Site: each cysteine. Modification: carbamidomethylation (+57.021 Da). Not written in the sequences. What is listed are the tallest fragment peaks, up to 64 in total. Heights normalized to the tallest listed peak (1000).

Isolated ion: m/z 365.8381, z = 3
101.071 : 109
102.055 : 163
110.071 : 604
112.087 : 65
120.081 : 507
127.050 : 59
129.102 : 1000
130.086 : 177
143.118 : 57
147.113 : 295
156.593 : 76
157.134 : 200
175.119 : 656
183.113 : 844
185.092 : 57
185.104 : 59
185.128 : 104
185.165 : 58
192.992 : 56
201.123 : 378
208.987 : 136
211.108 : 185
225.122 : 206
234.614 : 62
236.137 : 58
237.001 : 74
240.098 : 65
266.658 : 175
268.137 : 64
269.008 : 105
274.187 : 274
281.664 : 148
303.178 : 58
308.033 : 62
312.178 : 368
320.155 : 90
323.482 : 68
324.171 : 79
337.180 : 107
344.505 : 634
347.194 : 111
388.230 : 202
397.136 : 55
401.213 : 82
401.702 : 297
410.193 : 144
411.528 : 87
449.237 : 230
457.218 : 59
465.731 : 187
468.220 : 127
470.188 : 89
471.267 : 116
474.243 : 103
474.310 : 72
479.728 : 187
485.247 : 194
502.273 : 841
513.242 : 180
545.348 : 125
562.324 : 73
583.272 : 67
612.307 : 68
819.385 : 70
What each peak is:
m/z 101.071: Q immonium
m/z 102.055: E immonium
m/z 110.071: H immonium
m/z 112.087: R-NH3 immonium
m/z 156.593: y2^2+
m/z 175.119: y1
m/z 225.122: y3^2+
m/z 281.664: y4^2+
m/z 312.178: y2
m/z 337.180: y5-H2O^2+
m/z 344.505: parent-CH4SO^3+
m/z 401.213: y6-H2O^2+
m/z 401.702: y6-NH3^2+
m/z 449.237: y3
m/z 465.731: y7-H2O^2+
m/z 470.188: b4-CH4SO
m/z 562.324: y4
m/z 583.272: b5-CH4SO
Best match: M[+15.9949]EQELHHR [95%]
PTMs: oxidation on M1 | Formula: C44H70N16O15S | Calculated mass: 1094.4927 Da | Mass error: -0.2 ppm | Share of listed intensity explained: 34% | Bonds covered: 4 of 7 | Measured neutral mass: 1094.492 Da | Residues whose order the peaks leave open: M1-E4

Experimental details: Protease: trypsin. Acquisition details: instrument Orbitrap Exploris 480, fragmentation HCD.